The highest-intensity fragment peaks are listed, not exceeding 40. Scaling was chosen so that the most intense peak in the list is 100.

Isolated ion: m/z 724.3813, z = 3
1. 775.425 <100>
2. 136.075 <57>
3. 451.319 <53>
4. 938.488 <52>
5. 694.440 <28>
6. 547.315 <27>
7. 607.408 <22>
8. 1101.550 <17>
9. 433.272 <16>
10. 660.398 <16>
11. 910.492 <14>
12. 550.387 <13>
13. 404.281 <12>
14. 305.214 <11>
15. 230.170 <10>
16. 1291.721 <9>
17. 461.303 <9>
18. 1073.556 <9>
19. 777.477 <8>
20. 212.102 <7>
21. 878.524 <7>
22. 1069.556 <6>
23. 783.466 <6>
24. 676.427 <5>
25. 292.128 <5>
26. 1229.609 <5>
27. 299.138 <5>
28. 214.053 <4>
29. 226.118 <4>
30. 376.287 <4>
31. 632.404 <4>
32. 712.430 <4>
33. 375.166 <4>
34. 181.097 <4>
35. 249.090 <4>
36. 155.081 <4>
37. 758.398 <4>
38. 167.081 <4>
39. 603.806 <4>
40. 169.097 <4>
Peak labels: 451.319 -> y1, 550.387 -> y2, 607.408 -> y3, 694.440 -> y4, 433.272 -> b1, 547.315 -> b2, 660.398 -> b3, 775.425 -> b4, 938.488 -> b5, 1101.550 -> b6, 1229.609 -> b7, 676.427 -> y4-H2O, 777.477 -> y5-CH4SO, 878.524 -> y6-CH4SO, 758.398 -> b4-NH3, 632.404 -> a3, 910.492 -> a5, 1073.556 -> a6, 249.090 -> int(TM[+15.9949]), 292.128 -> int(YQ), 136.075 -> immonium Y, 305.214 -> tag ion
Best match: [+304.2071]-QNLDYYQTM[+15.9949]SGVK[+304.2071]
Reliability: 99%
Modifications: a TMTpro tag on the N-terminus, oxidation on M9 and a TMTpro tag on K13; Calculated monoisotopic mass: 2170.1226 Da; Error: -0.2 ppm; Backbone bonds with an ion: 11 of 12; From protein: Prolyl 3-hydroxylase 1 (P3h1, Q3V1T4); Protein's organism: Mus musculus; Stretches of unproven order: T8-M9

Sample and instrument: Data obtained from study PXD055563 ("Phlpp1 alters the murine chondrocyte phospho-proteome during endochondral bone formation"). Sample species: Mus musculus. Protease: trypsin. Analysis was carried out on Orbitrap Fusion Lumos.